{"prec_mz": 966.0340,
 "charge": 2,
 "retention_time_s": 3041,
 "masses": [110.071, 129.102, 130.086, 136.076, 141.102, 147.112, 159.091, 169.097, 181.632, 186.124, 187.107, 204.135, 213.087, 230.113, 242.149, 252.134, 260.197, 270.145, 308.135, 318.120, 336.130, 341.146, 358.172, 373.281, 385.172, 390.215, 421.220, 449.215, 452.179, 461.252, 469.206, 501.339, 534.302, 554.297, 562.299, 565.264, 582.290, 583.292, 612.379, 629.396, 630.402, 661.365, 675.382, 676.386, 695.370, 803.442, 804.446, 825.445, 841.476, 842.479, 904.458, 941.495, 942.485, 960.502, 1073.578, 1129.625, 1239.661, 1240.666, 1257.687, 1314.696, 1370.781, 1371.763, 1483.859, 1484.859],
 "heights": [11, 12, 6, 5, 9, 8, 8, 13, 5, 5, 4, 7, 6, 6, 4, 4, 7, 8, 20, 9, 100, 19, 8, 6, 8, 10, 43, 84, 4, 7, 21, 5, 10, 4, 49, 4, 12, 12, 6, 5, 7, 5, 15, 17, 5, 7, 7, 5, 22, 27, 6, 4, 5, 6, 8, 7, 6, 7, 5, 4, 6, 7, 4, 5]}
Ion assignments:
  147.112 y1 +K
  260.197 y2 +L
  373.281 y3 +L
  501.339 y4 +Q
  629.396 y5 +Q
  841.476 y7 +PD
  336.130 b3 +[Gln->pyro-Glu]-QSH
  449.215 b4 +L
  562.299 b5 +L
  675.382 b6 +L
  803.442 b7 +Q
  129.102 y1-H2O
  130.086 y1-NH3
  1239.661 y11-NH3
  676.386 y12-H2O^2
  318.120 b3-H2O
  308.135 a3
  421.220 a4
  534.302 a5
  213.087 int PD
  242.149 int LQ
  341.146 int PDQ
  469.206 int PDQQ
  582.290 int PDQQL
  695.370 int PDQQLL
  110.071 Imm-H
  804.446 b7 isotope
  1240.666 y11-NH3 isotope
Proposed peptides: {"[Gln->pyro-Glu]-QSHLLLQSSLPDQQLLK": "99%"}
Modified residues: cyclisation to pyroglutamate on the N-terminus; Calculated monoisotopic mass: 1930.0524 Da; Intensity explained: 68%; Bonds covered: 11 of 16; Protein match: Shootin-1 (Shtn1, Q8K2Q9); Protein positions: 248-264; Species: Mus musculus; Order taken from the database: Q1-H3, S8-L10, P11-D12

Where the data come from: The sample derives from Mus musculus. Sample details: material: keratinocytes; genotype: Cre-inducible TurboID-MAP3K1 transgenic. Proteins were proteolysed with trypsin. MS2 spectra: HCD, acquired on Orbitrap Eclipse.